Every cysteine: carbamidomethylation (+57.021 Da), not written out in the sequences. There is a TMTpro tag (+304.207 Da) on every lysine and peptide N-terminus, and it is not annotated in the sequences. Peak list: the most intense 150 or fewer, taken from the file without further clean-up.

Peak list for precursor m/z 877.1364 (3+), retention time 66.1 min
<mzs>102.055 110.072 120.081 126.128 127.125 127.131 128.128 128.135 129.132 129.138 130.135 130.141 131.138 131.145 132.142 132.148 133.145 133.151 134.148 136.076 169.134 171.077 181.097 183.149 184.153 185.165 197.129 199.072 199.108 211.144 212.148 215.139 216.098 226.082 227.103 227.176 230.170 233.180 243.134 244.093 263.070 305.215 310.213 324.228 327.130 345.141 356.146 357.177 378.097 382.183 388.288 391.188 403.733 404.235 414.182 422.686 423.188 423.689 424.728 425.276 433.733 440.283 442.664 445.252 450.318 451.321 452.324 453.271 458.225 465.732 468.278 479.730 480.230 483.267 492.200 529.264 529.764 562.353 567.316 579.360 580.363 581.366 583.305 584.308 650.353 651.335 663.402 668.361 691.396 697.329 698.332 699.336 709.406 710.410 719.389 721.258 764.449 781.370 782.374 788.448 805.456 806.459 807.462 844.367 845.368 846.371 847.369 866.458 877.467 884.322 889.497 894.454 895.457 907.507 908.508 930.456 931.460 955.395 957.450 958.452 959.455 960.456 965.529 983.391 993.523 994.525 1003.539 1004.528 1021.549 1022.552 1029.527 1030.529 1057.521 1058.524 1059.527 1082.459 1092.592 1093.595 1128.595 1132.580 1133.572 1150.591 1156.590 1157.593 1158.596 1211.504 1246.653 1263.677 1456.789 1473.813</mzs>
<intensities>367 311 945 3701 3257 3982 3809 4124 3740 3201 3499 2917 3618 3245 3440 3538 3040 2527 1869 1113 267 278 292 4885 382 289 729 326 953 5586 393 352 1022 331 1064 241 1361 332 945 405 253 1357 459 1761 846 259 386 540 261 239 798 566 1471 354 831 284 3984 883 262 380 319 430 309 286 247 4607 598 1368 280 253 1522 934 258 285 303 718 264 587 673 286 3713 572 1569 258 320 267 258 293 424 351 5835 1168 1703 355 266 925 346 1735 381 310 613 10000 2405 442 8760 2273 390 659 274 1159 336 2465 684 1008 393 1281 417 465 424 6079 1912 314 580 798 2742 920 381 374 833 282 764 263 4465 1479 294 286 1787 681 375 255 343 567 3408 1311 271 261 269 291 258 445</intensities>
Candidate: YDDM[+15.9949]LVVPIIENTPEEK (prob. 99%)
Mods: oxidation on M4
Chemical formula: C105[13C]14H191N21[15N]4O38S
Monoisotopic mass: 2628.3854 Da
Mass error: +0.8 ppm
Explained intensity: 87%
Cleavages seen: 15 of 16
Measured neutral mass: 2628.387 Da
Order not shown by the fragments: P8-I9
Fragment ions: 102.055 Imm-E, 126.128 reporter ion, 127.125 reporter ion, 127.131 reporter ion, 128.128 reporter ion, 128.135 reporter ion, 129.132 reporter ion, 129.138 reporter ion, 130.135 reporter ion, 130.141 reporter ion, 131.138 reporter ion, 131.145 reporter ion, 132.142 reporter ion, 132.148 reporter ion, 133.145 reporter ion, 133.151 reporter ion, 134.148 reporter ion, 136.076 Imm-Y, 169.134 VP-CO internal, 181.097 TP-H2O internal, 183.149 PI-CO internal, 184.153 PI-CO internal+i, 197.129 VP internal, 199.108 TP internal, 211.144 PI internal, 212.148 PI internal+i, 215.139 IE-CO internal, 216.098 NT internal, 226.082 EN-H2O internal, 227.103 PE internal, 227.176 II internal, 243.134 IE internal, 244.093 EN internal, 263.070 DM[+15.9949] internal, 305.215 whole tag, 310.213 VPI internal, 324.228 PII internal, 327.130 ENT-H2O internal, 345.141 ENT internal, 356.146 PEE internal, 357.177 IEN internal, 378.097 DDM[+15.9949] internal, 403.733 y4(2+), 404.235 y4(2+)+i, 440.283 a1, 445.252 y5-H2O(2+), 451.321 y1, 452.324 y1+i, 453.271 PIIE internal, 458.225 IENT internal, 468.278 b1, 562.353 y2-H2O, 567.316 PIIEN internal, 580.363 y2, 581.366 y2+i, 583.305 b2, 584.308 b2+i, 668.361 PIIENT internal, 691.396 y3-H2O, 698.332 b3, 699.336 b3+i, 709.406 y3, 710.410 y3+i, 781.370 b4-CH4SO, 782.374 b4-CH4SO+i, 788.448 y4-H2O, 806.459 y4, 807.462 y4+i, 845.368 b4, 846.371 b4+i, 847.369 b4+2i, 889.497 y5-H2O, 894.454 b5-CH4SO, 895.457 b5-CH4SO+i, 907.507 y5, 908.508 y5+i, 930.456 a5, 931.460 a5+i, 958.452 b5, 959.455 b5+i, 960.456 b5+2i, 993.523 b6-CH4SO, 994.525 b6-CH4SO+i, 1003.539 y6-H2O, 1004.528 y6-NH3, 1021.549 y6, 1022.552 y6+i, 1029.527 a6, 1030.529 a6+i, 1057.521 b6, 1058.524 b6+i, 1059.527 b6+2i, 1092.592 b7-CH4SO, 1093.595 b7-CH4SO+i, 1128.595 a7, 1132.580 y7-H2O, 1133.572 y7-NH3, 1150.591 y7, 1156.590 b7, 1157.593 b7+i, 1158.596 b7+2i, 1246.653 y8-NH3, 1263.677 y8, 1456.789 y10-NH3, 1473.813 y10

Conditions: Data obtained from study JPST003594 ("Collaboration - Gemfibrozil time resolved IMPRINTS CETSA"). Sample source (organism): Homo sapiens. Conditions of this sample: strain: PC3; fraction: 5. The protein sample was treated with trypsin for digestion. Mass spectrometer: Q Exactive. Fragmentation method: HCD.